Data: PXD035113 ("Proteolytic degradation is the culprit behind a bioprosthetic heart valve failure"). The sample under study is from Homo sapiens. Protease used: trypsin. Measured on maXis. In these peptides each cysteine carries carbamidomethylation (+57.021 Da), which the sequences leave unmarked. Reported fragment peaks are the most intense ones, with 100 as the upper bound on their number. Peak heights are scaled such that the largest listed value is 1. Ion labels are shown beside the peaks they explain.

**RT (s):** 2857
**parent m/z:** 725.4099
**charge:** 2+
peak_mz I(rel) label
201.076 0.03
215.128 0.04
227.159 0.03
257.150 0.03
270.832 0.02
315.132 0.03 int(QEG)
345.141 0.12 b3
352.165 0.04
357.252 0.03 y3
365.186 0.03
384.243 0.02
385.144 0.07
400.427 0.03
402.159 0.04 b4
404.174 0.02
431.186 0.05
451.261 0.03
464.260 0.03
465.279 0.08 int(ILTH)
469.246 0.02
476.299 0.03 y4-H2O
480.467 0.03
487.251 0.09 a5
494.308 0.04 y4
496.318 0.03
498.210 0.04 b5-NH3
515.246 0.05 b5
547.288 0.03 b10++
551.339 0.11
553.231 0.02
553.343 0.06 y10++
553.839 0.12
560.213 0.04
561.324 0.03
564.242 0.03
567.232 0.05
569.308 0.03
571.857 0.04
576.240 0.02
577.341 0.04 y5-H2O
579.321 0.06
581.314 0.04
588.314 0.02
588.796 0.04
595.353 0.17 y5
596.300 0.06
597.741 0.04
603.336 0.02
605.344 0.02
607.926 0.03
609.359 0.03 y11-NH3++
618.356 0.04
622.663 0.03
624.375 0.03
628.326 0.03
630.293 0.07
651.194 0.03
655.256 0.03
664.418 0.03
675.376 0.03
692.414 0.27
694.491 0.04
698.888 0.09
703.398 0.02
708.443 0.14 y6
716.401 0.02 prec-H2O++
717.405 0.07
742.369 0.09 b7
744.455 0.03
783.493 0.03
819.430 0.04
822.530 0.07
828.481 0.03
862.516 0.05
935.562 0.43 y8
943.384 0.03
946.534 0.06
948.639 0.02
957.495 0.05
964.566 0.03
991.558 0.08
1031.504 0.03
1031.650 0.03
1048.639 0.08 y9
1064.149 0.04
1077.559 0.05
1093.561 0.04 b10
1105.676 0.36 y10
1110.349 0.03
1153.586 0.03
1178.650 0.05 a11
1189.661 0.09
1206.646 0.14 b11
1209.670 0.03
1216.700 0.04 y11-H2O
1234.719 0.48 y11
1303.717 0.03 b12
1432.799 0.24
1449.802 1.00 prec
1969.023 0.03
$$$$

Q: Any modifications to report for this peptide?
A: None.

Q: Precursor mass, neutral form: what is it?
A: It comes to 1448.805 Da, via (m/z − 1.00728) × 2.

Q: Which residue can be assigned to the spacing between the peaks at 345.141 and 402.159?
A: The spacing of 57.018 matches glycine (G), whose residue mass is 57.021.

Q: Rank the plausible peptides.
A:
- SQEGINILTHLPK | 99%

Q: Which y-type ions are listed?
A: y3, y4, y5, y6, y8, y9, y10 and y11.

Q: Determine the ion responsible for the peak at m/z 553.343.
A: At m/z 553.343: y10++, corresponding to the last 10 residues (GINILTHLPK), charge 2+.

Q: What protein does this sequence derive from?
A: Complement C5 (C5, P01031), residues 993 to 1005.

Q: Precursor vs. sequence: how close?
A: The m/z should be 725.4066 in theory, so the error is +4.5 ppm.